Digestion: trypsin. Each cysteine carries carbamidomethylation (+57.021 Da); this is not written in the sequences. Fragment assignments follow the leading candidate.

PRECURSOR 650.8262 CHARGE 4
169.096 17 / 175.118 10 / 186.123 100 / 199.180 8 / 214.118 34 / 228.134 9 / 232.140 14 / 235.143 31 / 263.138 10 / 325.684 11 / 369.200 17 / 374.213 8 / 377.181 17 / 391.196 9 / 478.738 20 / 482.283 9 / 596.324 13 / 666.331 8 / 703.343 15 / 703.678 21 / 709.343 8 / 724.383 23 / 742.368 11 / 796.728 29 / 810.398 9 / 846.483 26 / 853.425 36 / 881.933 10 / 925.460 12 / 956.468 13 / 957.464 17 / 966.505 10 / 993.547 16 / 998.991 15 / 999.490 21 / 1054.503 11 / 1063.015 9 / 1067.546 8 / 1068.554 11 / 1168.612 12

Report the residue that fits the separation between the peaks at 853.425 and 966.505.
The match is leucine or isoleucine (L/I): gap 113.080, residue mass 113.084.

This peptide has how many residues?
Peptide length = 22 residues.

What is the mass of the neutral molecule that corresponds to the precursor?
In daltons, 2599.276, from (m/z − 1.00728) × 4.

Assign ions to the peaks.
175.118	y1
232.140	y2
369.200	y3
482.283	y4
596.324	y5
724.383	y6
853.425	y7
966.505	y8
1067.546	y9
1168.612	y10
881.933	y15++
925.460	y16++
998.991	y17++
666.331	y17+++
1063.015	y18++
214.118	b2
377.181	b3
1054.503	y18-NH3++
186.123	a2
228.134	internal VQ
235.143	internal VY-CO
263.138	internal VY
391.196	internal YVQ
999.490	y17++ iso1
1068.554	y9 iso1

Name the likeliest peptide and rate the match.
{"NVYVQFSSHQELTTIEQNIHGR": "99%"}